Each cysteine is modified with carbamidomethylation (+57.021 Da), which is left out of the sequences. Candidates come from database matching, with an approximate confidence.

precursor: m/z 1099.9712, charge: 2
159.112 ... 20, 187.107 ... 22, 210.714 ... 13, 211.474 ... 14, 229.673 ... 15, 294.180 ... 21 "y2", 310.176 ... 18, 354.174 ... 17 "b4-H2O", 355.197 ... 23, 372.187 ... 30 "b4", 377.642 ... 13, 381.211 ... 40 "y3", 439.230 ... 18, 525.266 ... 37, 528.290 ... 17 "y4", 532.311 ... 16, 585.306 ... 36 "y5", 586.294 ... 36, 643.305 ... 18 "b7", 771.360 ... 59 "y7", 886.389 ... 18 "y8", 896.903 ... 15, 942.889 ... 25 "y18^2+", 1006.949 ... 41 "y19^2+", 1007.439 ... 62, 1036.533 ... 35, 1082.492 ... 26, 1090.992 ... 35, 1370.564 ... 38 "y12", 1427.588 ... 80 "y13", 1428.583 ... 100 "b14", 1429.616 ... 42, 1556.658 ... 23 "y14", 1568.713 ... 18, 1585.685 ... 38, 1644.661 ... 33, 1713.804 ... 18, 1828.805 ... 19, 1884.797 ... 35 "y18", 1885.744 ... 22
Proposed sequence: GEKGPSSEGPEEEDGEGFSFK
Confidence in the match: 99%
Mods: none
Molecular formula: C93H135N23O39
Calculated mass: 2197.9288 Da
Cleavages seen: 12 of 20
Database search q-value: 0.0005
Source protein: Matrix-remodeling-associated protein 7 (MXRA7, P84157)
Position in protein: 122-142

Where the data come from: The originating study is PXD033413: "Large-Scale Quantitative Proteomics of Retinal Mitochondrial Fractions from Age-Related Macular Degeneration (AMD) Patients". The biological source of the sample is Homo sapiens. The sample: material: retinal pigment epithelium, organelle-enriched fraction; clinical group: no AMD (Minnesota Grading System stage 1). Protease for the digest: trypsin. Acquired on Orbitrap Fusion Lumos.